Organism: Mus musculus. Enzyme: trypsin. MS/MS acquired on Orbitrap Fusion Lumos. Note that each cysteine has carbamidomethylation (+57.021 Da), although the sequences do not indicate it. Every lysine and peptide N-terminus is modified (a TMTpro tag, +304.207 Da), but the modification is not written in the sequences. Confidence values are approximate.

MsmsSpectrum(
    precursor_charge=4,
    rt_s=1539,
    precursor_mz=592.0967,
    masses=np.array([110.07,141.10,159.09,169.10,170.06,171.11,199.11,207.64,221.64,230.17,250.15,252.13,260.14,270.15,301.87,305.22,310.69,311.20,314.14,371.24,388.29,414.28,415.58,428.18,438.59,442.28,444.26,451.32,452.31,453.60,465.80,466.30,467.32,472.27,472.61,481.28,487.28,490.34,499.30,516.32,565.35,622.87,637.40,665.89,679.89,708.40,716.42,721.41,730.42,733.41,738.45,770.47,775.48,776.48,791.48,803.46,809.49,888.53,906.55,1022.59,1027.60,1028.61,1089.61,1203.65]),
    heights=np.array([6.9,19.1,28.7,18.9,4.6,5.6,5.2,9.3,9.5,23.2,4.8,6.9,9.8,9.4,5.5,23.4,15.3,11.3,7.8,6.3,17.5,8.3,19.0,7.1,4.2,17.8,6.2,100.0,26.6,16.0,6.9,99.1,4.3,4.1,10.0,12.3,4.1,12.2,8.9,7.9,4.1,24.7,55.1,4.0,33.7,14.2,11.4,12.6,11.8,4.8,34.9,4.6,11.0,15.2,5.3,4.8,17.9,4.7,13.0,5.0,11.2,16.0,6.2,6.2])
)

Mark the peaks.
451.32 = y1; 637.40 = y2; 738.45 = y3; 809.49 = y4; 442.28 = b1; 221.64 = b1^2; 499.30 = b2; 250.15 = b2^2; 466.30 = b3^2; 311.20 = b3^3; 565.35 = b5^2; 622.87 = b6^2; 415.58 = b6^3; 679.89 = b7^2; 453.60 = b7^3; 730.42 = b8^2; 487.28 = b8^3; 310.69 = y2-NH3^2; 791.48 = y4-H2O; 888.53 = y5-H2O; 414.28 = a1; 141.10 = internal PA-CO; 169.10 = internal PA; 171.11 = internal PT-CO; 199.11 = internal PT; 252.13 = internal TPA-H2O; 270.15 = internal TPA; 314.14 = internal PTD; 428.18 = internal PTDN; 490.34 = internal GK; 110.07 = H immonium; 159.09 = W immonium; 305.22 = intact tag

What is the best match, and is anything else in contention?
{"HGKPTDNTPATWK": "99%"}

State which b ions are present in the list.
b1, b2, b3, b5, b6, b7 and b8.

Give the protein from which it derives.
H/ACA ribonucleoprotein complex subunit DKC1 (Dkc1, Q9ESX5), residues 401 to 413.

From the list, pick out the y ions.
y1, y2, y3 and y4.